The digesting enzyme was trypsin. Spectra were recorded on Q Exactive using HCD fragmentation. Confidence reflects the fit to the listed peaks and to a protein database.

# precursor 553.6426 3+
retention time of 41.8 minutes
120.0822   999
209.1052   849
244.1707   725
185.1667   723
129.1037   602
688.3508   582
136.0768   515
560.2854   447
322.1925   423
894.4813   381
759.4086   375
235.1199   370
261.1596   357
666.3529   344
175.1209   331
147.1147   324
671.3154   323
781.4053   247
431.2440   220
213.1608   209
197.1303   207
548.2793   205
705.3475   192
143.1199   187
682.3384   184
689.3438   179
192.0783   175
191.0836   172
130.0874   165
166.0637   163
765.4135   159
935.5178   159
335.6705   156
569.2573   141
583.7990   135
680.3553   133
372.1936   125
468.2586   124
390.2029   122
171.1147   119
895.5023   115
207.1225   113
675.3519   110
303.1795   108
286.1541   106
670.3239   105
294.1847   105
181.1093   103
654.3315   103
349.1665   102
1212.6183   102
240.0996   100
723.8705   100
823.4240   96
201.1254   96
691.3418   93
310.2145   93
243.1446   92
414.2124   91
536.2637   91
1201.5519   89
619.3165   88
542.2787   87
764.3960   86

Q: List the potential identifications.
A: LVPHNYGLVLYENK
Estimated confidence: 0.99

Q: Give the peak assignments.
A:
129.1037,y1-H2O
130.0874,y1-NH3
136.0768,Y immonium
147.1147,y1
185.1667,a2
213.1608,b2
243.1446,y2-H2O
261.1596,y2
310.2145,b3
349.1665,int PHN
372.1936,y3-H2O
390.2029,y3
431.2440,y7-NH3 2+
468.2586,y8 2+
666.3529,y5
675.3519,y11 2+
682.3384,int PHNYGL
723.8705,y12 2+
764.3960,y13-H2O 2+
765.4135,y6
781.4053,b7
894.4813,b8
935.5178,y8
1212.6183,y10

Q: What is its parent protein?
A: Protein Niban 2 (NIBAN2, Q96TA1), residues 91 to 104.